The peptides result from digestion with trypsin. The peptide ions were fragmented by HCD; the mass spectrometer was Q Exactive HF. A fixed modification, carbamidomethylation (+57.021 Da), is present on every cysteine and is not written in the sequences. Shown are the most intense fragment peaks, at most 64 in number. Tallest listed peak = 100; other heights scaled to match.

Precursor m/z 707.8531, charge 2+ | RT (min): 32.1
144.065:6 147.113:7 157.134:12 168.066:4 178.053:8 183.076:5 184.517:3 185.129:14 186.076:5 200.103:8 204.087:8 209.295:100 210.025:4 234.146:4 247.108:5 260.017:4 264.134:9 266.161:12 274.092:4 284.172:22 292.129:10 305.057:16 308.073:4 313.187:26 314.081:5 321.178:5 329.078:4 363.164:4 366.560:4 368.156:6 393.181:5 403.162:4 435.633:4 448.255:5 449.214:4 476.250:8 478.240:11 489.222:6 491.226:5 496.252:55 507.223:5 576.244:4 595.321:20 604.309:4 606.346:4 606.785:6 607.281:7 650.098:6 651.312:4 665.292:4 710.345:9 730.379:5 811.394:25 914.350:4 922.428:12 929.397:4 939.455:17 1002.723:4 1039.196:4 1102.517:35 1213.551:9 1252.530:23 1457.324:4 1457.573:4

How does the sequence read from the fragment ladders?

The precursor has m/z 707.8531 and charge 2+, which gives a neutral mass of 1413.692 Da.

y series read C-terminus first; origin at water plus a proton (19.018):
y1 147.113: +128.095 = K
y2 284.172: +137.059 = H
y4 496.252: +212.080 = maybe D + P; order not shown
y5 595.321: +99.069 = V
y6 710.345: +115.024 = D
y7 811.394: +101.049 = T
y8 939.455: +128.061 = Q
y9 1102.517: +163.062 = Y
MH+ - last y ion: 312.18 = a gap (residues unknown)

b ions, from the N-terminus, starting at a proton (1.007):
b2 185.129: +184.122 = maybe A + L/I; order not shown
b3 313.187: +128.058 = Q
b4 476.250: +163.063 = Y
b5 604.309: +128.059 = Q

Result: [184.122]QYQTDV[212.080]HK, incomplete where a mass is shown.

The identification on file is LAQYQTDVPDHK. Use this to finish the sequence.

LA weighs 184.121, for the gap of 184.122.
PD weighs 212.080, for the gap of 212.080.
Whole peptide: calculated 1413.689 Da, measured 1413.692.

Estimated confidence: firm, 99%
Peak labels: y4 (496.252) | y9 (1102.517) | b3 (313.187) | y7 (811.394) | y2 (284.172) | y5 (595.321) | y8 (939.455) | b2 (185.129) | y8-NH3 (922.428) | y2-H2O (266.161) | a2 (157.134) | y4-H2O (478.240) | internal QY (292.129) | internal QY-CO (264.134) | y6 (710.345) | y10-NH3 (1213.551) | internal AQ (200.103) | b4 (476.250) | y10-NH3²⁺ (607.281) | y1 (147.113) | y10-H2O²⁺ (606.785) | a4 (448.255) | internal AQYQ (491.226) | internal AQY (363.164) | y11²⁺ (651.312) | b5 (604.309) | internal VPDH (449.214)